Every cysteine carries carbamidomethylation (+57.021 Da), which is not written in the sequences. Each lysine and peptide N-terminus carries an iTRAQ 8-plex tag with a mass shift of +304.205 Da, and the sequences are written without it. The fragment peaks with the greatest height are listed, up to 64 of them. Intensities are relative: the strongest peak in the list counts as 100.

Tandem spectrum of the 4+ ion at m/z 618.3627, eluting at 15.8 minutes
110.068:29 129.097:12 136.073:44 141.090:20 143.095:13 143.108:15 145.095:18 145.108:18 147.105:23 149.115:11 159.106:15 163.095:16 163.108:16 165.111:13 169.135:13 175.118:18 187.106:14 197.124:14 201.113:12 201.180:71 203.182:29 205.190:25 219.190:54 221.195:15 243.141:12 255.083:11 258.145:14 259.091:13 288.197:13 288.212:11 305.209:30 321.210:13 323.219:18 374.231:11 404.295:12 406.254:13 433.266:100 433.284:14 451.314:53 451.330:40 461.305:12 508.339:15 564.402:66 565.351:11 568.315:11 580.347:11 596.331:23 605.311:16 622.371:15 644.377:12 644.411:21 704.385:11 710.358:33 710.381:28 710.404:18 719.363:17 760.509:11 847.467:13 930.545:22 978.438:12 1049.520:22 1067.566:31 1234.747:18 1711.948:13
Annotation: y1+ 451.314; y2+ 564.402; y4+ 760.509; b1+ 433.266; b2+ 596.331; b3+ 710.381; b6-H2O+ 1049.520; b9-NH3++ 847.467; imm Y 136.073; cleaved tag 305.209
Peptide: QYNIEDPKNPVLK
ID confidence: confident
Elemental formula: C91[13C]21H184N27[15N]3O31 | Monoisotopic mass: 2469.4359 Da | Precursor error: -5.8 ppm | Matched intensity: 29% | Bond coverage: 6 of 12 | Neutral mass: 2469.422 Da | Residues the ladder does not order: I4-N9, P10-V11

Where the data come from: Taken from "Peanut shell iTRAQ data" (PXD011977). Sample source (organism): Arachis hypogaea. Experimental condition: run type: fraction series; material: shell; extract: high-pH reversed-phase peptide fraction; itraq channels: mixed treatment conditions. The protease used was trypsin. The spectra were recorded on TripleTOF 5600.